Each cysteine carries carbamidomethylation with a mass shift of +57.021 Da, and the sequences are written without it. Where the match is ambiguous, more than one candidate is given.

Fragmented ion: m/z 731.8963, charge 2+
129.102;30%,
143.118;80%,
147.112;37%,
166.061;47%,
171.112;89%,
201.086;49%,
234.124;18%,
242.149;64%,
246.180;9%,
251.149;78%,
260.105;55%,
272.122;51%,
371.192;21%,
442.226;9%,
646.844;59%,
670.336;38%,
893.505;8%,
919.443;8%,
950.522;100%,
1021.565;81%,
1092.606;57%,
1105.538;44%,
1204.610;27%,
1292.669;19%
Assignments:
ion	m/z
y1 +K	147.112
y2 +V	246.180
y8	893.505
y9 +G	950.522
y10 +A	1021.565
y11 +A	1092.606
y13 +AE	1292.669
y13++	646.844
b2 +AV	171.112
b3 +A	242.149
b4 +E	371.192
b5 +A	442.226
y1-H2O	129.102
y12-NH3	1204.610
a2	143.118
int AE	201.086
int AEA	272.122
Candidate peptides:
1. AVAEAAGGSFKDIVK [99%]
Modifications: none; Molecular formula: C65H107N17O21; Calculated monoisotopic mass: 1461.7827 Da; Precursor mass error: -3.2 ppm; Backbone bonds with an ion: 8 of 14; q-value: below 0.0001; Organism: Pseudomonas putida

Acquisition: The sample is from Pseudomonas putida KT2440. Experimental condition: strain: PaW85 (KT2440 isogenic); material: whole cells; genotype: wild type; medium: M9 glucose + casamino acids; time: mid-log phase. For digestion, trypsin was used. Measurements were performed with LTQ Orbitrap XL as the instrument.